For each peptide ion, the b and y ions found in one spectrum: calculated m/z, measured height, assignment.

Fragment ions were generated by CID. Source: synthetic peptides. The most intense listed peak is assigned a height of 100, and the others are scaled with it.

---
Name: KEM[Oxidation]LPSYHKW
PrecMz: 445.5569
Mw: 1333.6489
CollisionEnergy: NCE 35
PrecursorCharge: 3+
mz_array: [167.10, 203.09, 205.10, 235.63, 258.14, 308.16, 317.16, 333.19, 351.68, 360.68, 405.18, 409.20, 465.75, 470.25, 518.26, 539.26, 565.79, 603.78, 615.32, 633.31, 702.35, 720.35, 817.40, 865.41, 930.48, 1002.47, 1077.52]
intensity_array: [2, 3, 26, 19, 5, 4, 28, 29, 13, 2, 20, 48, 9, 58, 57, 21, 100, 50, 3, 32, 22, 27, 22, 5, 2, 3, 1]
ion: ["y(2) 2+", "b(3) 2+", "y(1)", "y(3) 2+", "b(2)", "b(5) 2+", "y(4) 2+", "y(2)", "b(6) 2+", "y(5) 2+", "b(3)", "y(6) 2+", "y(7) 2+", "y(3)", "b(4)", "y(8) 2+", "b(9) 2+", "y(9) 2+", "b(5)", "y(4)", "b(6)", "y(5)", "y(6)", "b(7)", "y(7)", "b(8)", "y(8)"]

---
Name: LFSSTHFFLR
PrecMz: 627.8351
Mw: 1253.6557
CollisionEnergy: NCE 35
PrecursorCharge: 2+
mz_array: [261.16, 288.20, 337.17, 348.19, 360.20, 410.70, 410.73, 435.22, 435.27, 454.24, 497.76, 536.27, 571.29, 582.34, 673.33, 719.40, 820.40, 820.45, 907.48, 967.47, 994.51, 1080.55, 1141.58]
intensity_array: [13, 5, 1, 6, 7, 4, 4, 16, 16, 6, 100, 5, 52, 33, 29, 31, 26, 26, 22, 6, 67, 8, 3]
ion: ["b(2)", "y(2)", "b(6) 2+", "b(3)", "y(5) 2+", "b(7) 2+", "y(6) 2+", "b(4)", "y(3)", "y(7) 2+", "y(8) 2+", "b(5)", "y(9) 2+", "y(4)", "b(6)", "y(5)", "b(7)", "y(6)", "y(7)", "b(8)", "y(8)", "b(9)", "y(9)"]

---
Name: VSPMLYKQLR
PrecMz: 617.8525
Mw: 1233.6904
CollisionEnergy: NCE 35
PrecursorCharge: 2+
mz_array: [175.12, 187.11, 284.16, 288.20, 354.21, 415.20, 416.26, 474.25, 476.28, 524.80, 528.29, 544.36, 568.32, 691.35, 707.42, 819.44, 820.50, 947.50, 951.54, 1048.60, 1060.59, 1135.63]
intensity_array: [1, 1, 1, 1, 1, 1, 4, 1, 2, 100, 2, 4, 11, 2, 9, 1, 7, 1, 2, 5, 2, 1]
ion: ["y(1)", "b(2)", "b(3)", "y(2)", "y(5) 2+", "b(4)", "y(3)", "b(8) 2+", "y(7) 2+", "y(8) 2+", "b(5)", "y(4)", "y(9) 2+", "b(6)", "y(5)", "b(7)", "y(6)", "b(8)", "y(7)", "y(8)", "b(9)", "y(9)"]

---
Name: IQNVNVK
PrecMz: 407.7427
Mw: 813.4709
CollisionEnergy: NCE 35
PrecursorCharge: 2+
mz_array: [147.11, 230.15, 242.15, 246.18, 287.17, 351.20, 356.19, 360.22, 455.26, 459.29, 569.30, 573.34, 668.37, 701.39]
intensity_array: [3, 1, 35, 3, 1, 6, 4, 6, 3, 8, 2, 100, 3, 14]
ion: ["y(1)", "y(4) 2+", "b(2)", "y(2)", "y(5) 2+", "y(6) 2+", "b(3)", "y(3)", "b(4)", "y(4)", "b(5)", "y(5)", "b(6)", "y(6)"]

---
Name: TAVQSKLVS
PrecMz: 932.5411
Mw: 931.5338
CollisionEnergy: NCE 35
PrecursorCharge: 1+
mz_array: [272.16, 318.20, 400.22, 446.30, 487.25, 533.33, 615.35, 661.39, 728.43, 760.46, 827.50, 831.49]
intensity_array: [1, 1, 3, 2, 5, 3, 12, 2, 37, 2, 100, 1]
ion: ["b(3)", "y(3)", "b(4)", "y(4)", "b(5)", "y(5)", "b(6)", "y(6)", "b(7)", "y(7)", "b(8)", "y(8)"]

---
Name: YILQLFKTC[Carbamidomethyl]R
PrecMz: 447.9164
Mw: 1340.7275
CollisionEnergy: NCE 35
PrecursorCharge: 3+
mz_array: [168.08, 175.12, 218.60, 277.15, 282.65, 335.15, 356.18, 390.24, 412.73, 436.20, 453.78, 476.76, 504.30, 518.30, 533.30, 564.29, 584.32, 589.84, 631.38, 711.36, 778.45, 824.44, 906.54]
intensity_array: [1, 1, 1, 7, 1, 1, 1, 1, 1, 1, 1, 2, 1, 1, 100, 1, 1, 6, 1, 1, 1, 1, 1]
ion: ["y(2) 2+", "y(1)", "y(3) 2+", "b(2)", "y(4) 2+", "y(2)", "y(5) 2+", "b(3)", "y(6) 2+", "y(3)", "b(7) 2+", "y(7) 2+", "b(8) 2+", "b(4)", "y(8) 2+", "y(4)", "b(9) 2+", "y(9) 2+", "b(5)", "y(5)", "b(6)", "y(6)", "b(7)"]

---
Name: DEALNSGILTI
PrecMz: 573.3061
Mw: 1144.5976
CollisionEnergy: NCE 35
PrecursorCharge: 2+
mz_array: [233.15, 245.08, 316.11, 346.23, 429.20, 459.32, 516.34, 543.24, 603.37, 630.27, 687.29, 717.41, 800.38, 830.50, 901.54, 913.46, 1014.51, 1030.58]
intensity_array: [61, 27, 50, 63, 68, 8, 39, 71, 91, 28, 8, 92, 100, 16, 15, 93, 71, 1]
ion: ["y(2)", "b(2)", "b(3)", "y(3)", "b(4)", "y(4)", "y(5)", "b(5)", "y(6)", "b(6)", "b(7)", "y(7)", "b(8)", "y(8)", "y(9)", "b(9)", "b(10)", "y(10)"]

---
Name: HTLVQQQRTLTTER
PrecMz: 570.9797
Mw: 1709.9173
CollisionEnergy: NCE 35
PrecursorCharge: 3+
mz_array: [175.12, 239.11, 290.17, 304.16, 310.17, 352.20, 354.20, 405.21, 418.22, 438.75, 451.27, 496.28, 502.78, 506.26, 546.80, 566.81, 579.32, 603.34, 619.34, 630.84, 653.86, 680.37, 704.39, 707.38, 720.39, 736.91, 768.91, 787.44, 835.44, 876.49, 991.54, 1205.67, 1306.72]
intensity_array: [5, 14, 3, 1, 1, 1, 1, 1, 1, 1, 2, 2, 2, 4, 1, 1, 1, 3, 2, 10, 1, 18, 1, 1, 2, 74, 7, 100, 1, 1, 1, 1, 1]
ion: ["y(1)", "b(2)", "b(5) 2+", "y(2)", "y(5) 2+", "b(3)", "b(6) 2+", "y(3)", "b(7) 2+", "y(7) 2+", "b(4)", "b(8) 2+", "y(8) 2+", "y(4)", "b(9) 2+", "y(9) 2+", "b(5)", "b(10) 2+", "y(5)", "y(10) 2+", "b(11) 2+", "y(11) 2+", "b(12) 2+", "b(6)", "y(6)", "y(12) 2+", "b(13) 2+", "y(13) 2+", "b(7)", "y(7)", "b(8)", "b(10)", "b(11)"]

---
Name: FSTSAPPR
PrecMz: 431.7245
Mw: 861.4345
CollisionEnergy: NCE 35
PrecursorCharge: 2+
mz_array: [175.12, 220.63, 235.11, 264.15, 272.17, 314.67, 336.16, 358.19, 369.22, 423.19, 440.26, 494.22, 527.29, 591.28, 628.34, 688.33, 715.37]
intensity_array: [4, 2, 22, 1, 3, 17, 7, 2, 100, 58, 41, 36, 57, 2, 46, 1, 9]
ion: ["y(1)", "y(4) 2+", "b(2)", "y(5) 2+", "y(2)", "y(6) 2+", "b(3)", "y(7) 2+", "y(3)", "b(4)", "y(4)", "b(5)", "y(5)", "b(6)", "y(6)", "b(7)", "y(7)"]

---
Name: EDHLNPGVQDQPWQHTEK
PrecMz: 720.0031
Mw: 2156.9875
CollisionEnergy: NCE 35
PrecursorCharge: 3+
mz_array: [245.08, 248.11, 257.63, 276.16, 305.14, 321.66, 353.66, 377.20, 382.14, 382.17, 414.70, 431.71, 463.23, 495.22, 514.26, 527.26, 553.25, 584.77, 609.26, 617.28, 642.32, 648.80, 665.80, 698.34, 706.32, 726.85, 758.84, 763.34, 775.37, 828.40, 832.39, 862.41, 888.94, 891.40, 925.45, 990.46, 1006.45, 1053.51, 1105.49, 1168.54, 1233.55, 1296.60, 1330.60, 1395.67, 1452.69, 1516.68, 1549.74, 1644.74]
intensity_array: [1, 1, 1, 2, 1, 1, 1, 6, 9, 9, 1, 5, 34, 6, 13, 28, 4, 7, 20, 6, 6, 9, 2, 5, 1, 5, 1, 5, 100, 7, 49, 12, 26, 6, 49, 4, 8, 5, 16, 8, 4, 3, 1, 1, 1, 1, 1, 1]
ion: ["b(2)", "b(4) 2+", "y(4) 2+", "y(2)", "b(5) 2+", "y(5) 2+", "b(6) 2+", "y(3)", "b(3)", "b(7) 2+", "y(6) 2+", "b(8) 2+", "y(7) 2+", "b(4)", "y(4)", "y(8) 2+", "b(10) 2+", "y(9) 2+", "b(5)", "b(11) 2+", "y(5)", "y(10) 2+", "b(12) 2+", "y(11) 2+", "b(6)", "y(12) 2+", "b(13) 2+", "b(7)", "y(13) 2+", "y(6)", "y(14) 2+", "b(8)", "y(15) 2+", "b(15) 2+", "y(7)", "b(9)", "b(17) 2+", "y(8)", "b(10)", "y(9)", "b(11)", "y(10)", "b(12)", "y(11)", "y(12)", "b(13)", "y(13)", "b(14)"]

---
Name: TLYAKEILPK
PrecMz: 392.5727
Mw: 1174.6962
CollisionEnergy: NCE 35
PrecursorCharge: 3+
mz_array: [147.11, 179.13, 215.14, 235.67, 244.17, 289.17, 300.19, 353.69, 357.25, 364.24, 378.20, 399.76, 410.23, 449.24, 470.33, 481.29, 515.30, 537.83, 577.33, 599.38, 706.38, 727.47, 798.51, 819.46, 932.55]
intensity_array: [1, 1, 14, 1, 2, 1, 1, 1, 1, 1, 2, 3, 1, 2, 1, 100, 1, 10, 1, 1, 1, 1, 1, 1, 1]
ion: ["y(1)", "y(3) 2+", "b(2)", "y(4) 2+", "y(2)", "b(5) 2+", "y(5) 2+", "b(6) 2+", "y(3)", "y(6) 2+", "b(3)", "y(7) 2+", "b(7) 2+", "b(4)", "y(4)", "y(8) 2+", "b(9) 2+", "y(9) 2+", "b(5)", "y(5)", "b(6)", "y(6)", "y(7)", "b(7)", "b(8)"]

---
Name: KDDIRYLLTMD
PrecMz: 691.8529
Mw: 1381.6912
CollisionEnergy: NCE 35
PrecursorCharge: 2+
mz_array: [244.13, 265.09, 359.16, 366.13, 396.21, 452.75, 456.24, 472.24, 479.22, 509.29, 512.78, 559.81, 570.29, 592.30, 625.33, 627.81, 628.34, 755.36, 791.40, 904.49, 911.47, 1017.57, 1024.55, 1118.62, 1139.58, 1249.66, 1254.60]
intensity_array: [4, 11, 15, 8, 1, 5, 1, 2, 6, 20, 1, 37, 4, 3, 100, 1, 10, 3, 6, 34, 10, 57, 36, 16, 13, 1, 24]
ion: ["b(2)", "y(2)", "b(3)", "y(3)", "b(6) 2+", "b(7) 2+", "y(7) 2+", "b(4)", "y(4)", "b(8) 2+", "y(8) 2+", "b(9) 2+", "y(9) 2+", "y(5)", "b(10) 2+", "y(10) 2+", "b(5)", "y(6)", "b(6)", "b(7)", "y(7)", "b(8)", "y(8)", "b(9)", "y(9)", "b(10)", "y(10)"]

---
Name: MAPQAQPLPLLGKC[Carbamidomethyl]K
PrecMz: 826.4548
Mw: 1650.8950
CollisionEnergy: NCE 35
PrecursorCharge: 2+
mz_array: [300.14, 307.14, 408.24, 428.20, 435.24, 492.26, 499.23, 513.31, 605.34, 612.86, 627.29, 673.39, 676.89, 718.43, 724.34, 725.42, 753.40, 760.93, 815.48, 837.43, 928.56, 934.48, 1025.62, 1047.57, 1153.68, 1160.65, 1217.67, 1224.71, 1345.77, 1352.77, 1449.82, 1505.80, 1520.86]
intensity_array: [1, 2, 1, 1, 1, 4, 3, 1, 2, 1, 7, 1, 1, 1, 1, 100, 1, 4, 10, 2, 1, 1, 37, 1, 3, 3, 1, 5, 1, 1, 1, 1, 1]
ion: ["b(3)", "y(2)", "y(7) 2+", "b(4)", "y(3)", "y(4)", "b(5)", "y(9) 2+", "y(5)", "y(11) 2+", "b(6)", "b(13) 2+", "y(12) 2+", "y(6)", "b(7)", "y(13) 2+", "b(14) 2+", "y(14) 2+", "y(7)", "b(8)", "y(8)", "b(9)", "y(9)", "b(10)", "y(10)", "b(11)", "b(12)", "y(11)", "b(13)", "y(12)", "y(13)", "b(14)", "y(14)"]